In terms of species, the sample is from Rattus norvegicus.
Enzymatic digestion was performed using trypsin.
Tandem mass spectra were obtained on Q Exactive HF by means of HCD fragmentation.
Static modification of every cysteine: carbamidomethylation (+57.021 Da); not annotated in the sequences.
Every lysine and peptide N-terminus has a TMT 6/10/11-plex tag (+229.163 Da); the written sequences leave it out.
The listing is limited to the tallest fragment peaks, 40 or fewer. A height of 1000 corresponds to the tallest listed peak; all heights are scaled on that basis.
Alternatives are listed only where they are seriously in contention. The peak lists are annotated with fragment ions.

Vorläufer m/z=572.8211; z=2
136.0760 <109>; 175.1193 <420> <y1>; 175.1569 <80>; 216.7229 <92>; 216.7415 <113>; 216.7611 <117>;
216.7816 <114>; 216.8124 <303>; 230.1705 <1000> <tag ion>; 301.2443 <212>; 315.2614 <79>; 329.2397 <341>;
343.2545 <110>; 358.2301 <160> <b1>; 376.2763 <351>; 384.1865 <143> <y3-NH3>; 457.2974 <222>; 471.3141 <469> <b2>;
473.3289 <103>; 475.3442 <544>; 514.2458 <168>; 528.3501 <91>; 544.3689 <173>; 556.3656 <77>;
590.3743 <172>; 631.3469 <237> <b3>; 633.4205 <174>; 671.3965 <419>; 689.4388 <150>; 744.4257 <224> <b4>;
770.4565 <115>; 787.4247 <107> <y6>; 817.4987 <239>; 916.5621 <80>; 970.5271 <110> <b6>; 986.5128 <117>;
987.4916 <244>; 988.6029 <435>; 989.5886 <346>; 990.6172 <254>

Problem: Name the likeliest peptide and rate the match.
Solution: QICLPER [98%]

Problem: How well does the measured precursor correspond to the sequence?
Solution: The m/z should be 572.8209 in theory, so the error is +0.3 ppm.